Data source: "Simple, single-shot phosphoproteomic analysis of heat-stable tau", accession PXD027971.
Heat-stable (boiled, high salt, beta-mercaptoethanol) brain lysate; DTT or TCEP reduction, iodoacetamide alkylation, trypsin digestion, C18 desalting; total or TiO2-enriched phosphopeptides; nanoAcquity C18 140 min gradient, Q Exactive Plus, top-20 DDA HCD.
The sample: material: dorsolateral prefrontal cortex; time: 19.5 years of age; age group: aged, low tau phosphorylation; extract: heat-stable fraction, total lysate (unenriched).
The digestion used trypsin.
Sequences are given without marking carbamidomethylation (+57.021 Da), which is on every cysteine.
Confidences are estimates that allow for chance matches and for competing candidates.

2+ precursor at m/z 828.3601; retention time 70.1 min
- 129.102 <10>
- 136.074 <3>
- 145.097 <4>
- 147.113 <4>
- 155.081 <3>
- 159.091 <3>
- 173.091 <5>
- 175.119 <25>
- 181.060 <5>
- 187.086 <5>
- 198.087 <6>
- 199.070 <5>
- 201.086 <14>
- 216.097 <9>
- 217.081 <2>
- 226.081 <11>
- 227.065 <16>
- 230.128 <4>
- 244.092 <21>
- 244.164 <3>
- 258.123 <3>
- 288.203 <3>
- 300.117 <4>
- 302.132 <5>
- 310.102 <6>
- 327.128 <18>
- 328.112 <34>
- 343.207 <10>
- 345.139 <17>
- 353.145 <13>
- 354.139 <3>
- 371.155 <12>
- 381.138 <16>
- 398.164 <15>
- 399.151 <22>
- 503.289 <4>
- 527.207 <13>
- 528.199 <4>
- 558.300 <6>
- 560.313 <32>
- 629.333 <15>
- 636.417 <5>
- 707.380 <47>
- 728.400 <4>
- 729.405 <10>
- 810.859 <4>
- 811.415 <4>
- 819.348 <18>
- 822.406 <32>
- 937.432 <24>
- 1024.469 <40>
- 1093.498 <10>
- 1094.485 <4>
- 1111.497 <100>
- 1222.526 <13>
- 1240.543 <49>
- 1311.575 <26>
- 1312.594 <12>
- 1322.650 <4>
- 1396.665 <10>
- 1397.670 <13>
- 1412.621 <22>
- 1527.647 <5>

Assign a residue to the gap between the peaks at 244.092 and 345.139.
The match is threonine (T): gap 101.047, residue mass 101.048.

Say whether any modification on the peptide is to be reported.
No reportable modification.

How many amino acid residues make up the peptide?
The peptide is 15 residues long.

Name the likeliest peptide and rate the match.
QDTAESSDDFGSQLR, 0.99

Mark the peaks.
175.119 -> y1, 288.203 -> y2, 503.289 -> y4, 560.313 -> y5, 707.380 -> y6, 822.406 -> y7, 937.432 -> y8, 1024.469 -> y9, 1111.497 -> y10, 1240.543 -> y11, 1311.575 -> y12, 1412.621 -> y13, 1527.647 -> y14, 244.092 -> b2, 345.139 -> b3, 1222.526 -> y11-H2O, 226.081 -> b2-H2O, 227.065 -> b2-NH3, 327.128 -> b3-H2O, 328.112 -> b3-NH3, 398.164 -> b4-H2O, 399.151 -> b4-NH3, 527.207 -> b5-H2O, 216.097 -> a2, 819.348 -> parent-H2O++, 145.097 -> internal TA-CO, 155.081 -> internal TA-H2O, 173.091 -> internal TA, 199.070 -> internal DT-H2O, 201.086 -> internal AE, 217.081 -> internal DT, 302.132 -> internal TAE

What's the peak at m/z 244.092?
m/z: 244.092 | Ion: b2 | Description: the first 2 residues (QD), charge 1+

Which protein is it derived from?
Protein bassoon (Bsn, O88778, Rattus norvegicus), residues 794 to 808; the same sequence is also encoded elsewhere (other genes: 2).

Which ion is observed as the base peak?
It is y10 at m/z 1111.497: the last 10 residues (SSDDFGSQLR), charge 1+.